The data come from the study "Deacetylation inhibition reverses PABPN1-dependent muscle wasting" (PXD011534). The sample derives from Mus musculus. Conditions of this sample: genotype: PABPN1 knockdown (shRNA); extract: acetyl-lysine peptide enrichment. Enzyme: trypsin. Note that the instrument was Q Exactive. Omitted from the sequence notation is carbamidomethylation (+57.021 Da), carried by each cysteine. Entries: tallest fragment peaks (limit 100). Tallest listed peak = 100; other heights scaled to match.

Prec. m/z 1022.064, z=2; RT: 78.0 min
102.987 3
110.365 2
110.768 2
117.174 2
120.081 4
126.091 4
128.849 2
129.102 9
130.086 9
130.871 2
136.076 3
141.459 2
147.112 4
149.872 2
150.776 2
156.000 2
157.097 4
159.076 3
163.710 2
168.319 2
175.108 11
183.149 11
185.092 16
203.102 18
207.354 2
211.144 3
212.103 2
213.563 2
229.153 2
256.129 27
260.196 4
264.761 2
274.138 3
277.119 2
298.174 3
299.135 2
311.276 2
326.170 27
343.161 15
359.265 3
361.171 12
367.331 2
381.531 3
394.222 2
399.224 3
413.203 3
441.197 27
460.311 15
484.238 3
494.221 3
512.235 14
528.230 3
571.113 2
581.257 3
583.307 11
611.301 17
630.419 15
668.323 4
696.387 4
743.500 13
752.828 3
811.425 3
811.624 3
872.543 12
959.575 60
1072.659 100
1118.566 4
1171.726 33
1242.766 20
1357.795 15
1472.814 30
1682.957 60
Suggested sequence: TTASPLDDAVLSELK(ac)TVLK
Confidence: 99%
Lower-ranked matches: none
Formula: C90H155N21O32 | Monoisotopic mass: 2042.1147 Da | Explained intensity: 86% | Cleavages seen: 16 of 18 | Protein match: ATP synthase peripheral stalk subunit OSCP, mitochondrial (Atp5po, Q9DB20) | Taxon: Mus musculus | Order not shown by the fragments: P5-L6
Peak identities: 1072.659: y9 | 959.575: y8 | 1682.957: y15 | 1171.726: y10 | 1472.814: y13 | 326.170: internal-PLD | 256.129: b3-H2O | 441.197: internal-PLDD | 1242.766: y11 | 203.102: b2 | 611.301: internal-PLDDAV | 185.092: b2-H2O | 630.419: y5 | 1357.795: y12 | 343.161: b4-H2O | 460.311: y4 | 512.235: internal-PLDDA | 743.500: y6 | 361.171: b4 | 872.543: y7 | 175.108: a2 | 183.149: internal-PL-CO | 130.086: y1-NH3 | 129.102: y1-H2O | 147.112: y1 | 260.196: y2 | 668.323: b7-H2O | 126.091: immonium K(ac)-NH3 | 413.203: internal-SPLD | 211.144: internal-PL | 274.138: b3 | 359.265: y3 | 399.224: internal-DAVL | 159.076: internal-AS | 298.174: internal-SPL